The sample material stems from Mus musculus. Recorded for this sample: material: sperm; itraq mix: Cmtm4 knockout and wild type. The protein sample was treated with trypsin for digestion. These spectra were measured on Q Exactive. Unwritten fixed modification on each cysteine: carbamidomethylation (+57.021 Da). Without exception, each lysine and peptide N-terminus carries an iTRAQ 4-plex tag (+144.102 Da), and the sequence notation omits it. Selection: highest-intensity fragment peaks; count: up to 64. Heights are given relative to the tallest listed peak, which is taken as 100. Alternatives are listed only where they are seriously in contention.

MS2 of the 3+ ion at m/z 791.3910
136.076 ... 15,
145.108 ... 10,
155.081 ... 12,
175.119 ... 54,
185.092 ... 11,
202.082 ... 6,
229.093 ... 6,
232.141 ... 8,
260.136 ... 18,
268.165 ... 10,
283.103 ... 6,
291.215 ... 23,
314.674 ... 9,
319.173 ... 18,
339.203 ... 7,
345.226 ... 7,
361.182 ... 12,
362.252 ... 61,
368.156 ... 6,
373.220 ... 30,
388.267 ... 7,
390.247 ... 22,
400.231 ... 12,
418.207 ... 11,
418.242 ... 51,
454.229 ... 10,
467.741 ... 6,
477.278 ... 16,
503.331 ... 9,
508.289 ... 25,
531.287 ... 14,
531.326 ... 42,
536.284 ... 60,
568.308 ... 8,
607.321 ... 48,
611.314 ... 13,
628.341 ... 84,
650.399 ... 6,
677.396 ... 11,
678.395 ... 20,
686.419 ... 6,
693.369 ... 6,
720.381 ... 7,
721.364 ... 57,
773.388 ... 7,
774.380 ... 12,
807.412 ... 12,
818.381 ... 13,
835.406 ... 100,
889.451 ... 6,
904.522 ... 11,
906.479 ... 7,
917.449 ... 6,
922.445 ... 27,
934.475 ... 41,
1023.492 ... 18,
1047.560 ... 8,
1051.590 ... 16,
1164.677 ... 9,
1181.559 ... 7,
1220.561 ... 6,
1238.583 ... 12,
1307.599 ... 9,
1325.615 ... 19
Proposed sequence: DLYANNVLSGGTTMYPGIADR, probability 0.99
Mods: only the fixed ones
Mass error: -3.7 ppm
Intensity explained: 67%
Bond coverage: 16 of 20
Order not fixed by the main ion series: G11-T12, M14-Y15, G17-I18, A19-D20
Assignments: 835.406 b6 | 628.341 y6 | 536.284 b3 | 721.364 b5 | 175.119 y1 | 607.321 b4 | 934.475 b7 | 373.220 b2 | 922.445 y8 | 508.289 a3 | 1325.615 y13 | 260.136 b1 | 1023.492 y9 | 136.076 imm Y | 531.287 y5 | 818.381 b6-NH3 | 611.314 y6-NH3 | 1238.583 y12 | 807.412 a6 | 155.081 internal-PG | 361.182 y3 | 774.380 y7-NH3 | 268.165 internal-PGI | 145.108 intact tag | 454.229 internal-PGIAD | 1307.599 y13-H2O | 314.674 y6^2 | 1047.560 b8 | 232.141 a1 | 339.203 internal-PGIA | 1181.559 y11 | 345.226 a2 | 773.388 y7-H2O | 906.479 a7 | 202.082 internal-SGG | 693.369 a5 | 229.093 internal-NN | 917.449 b7-NH3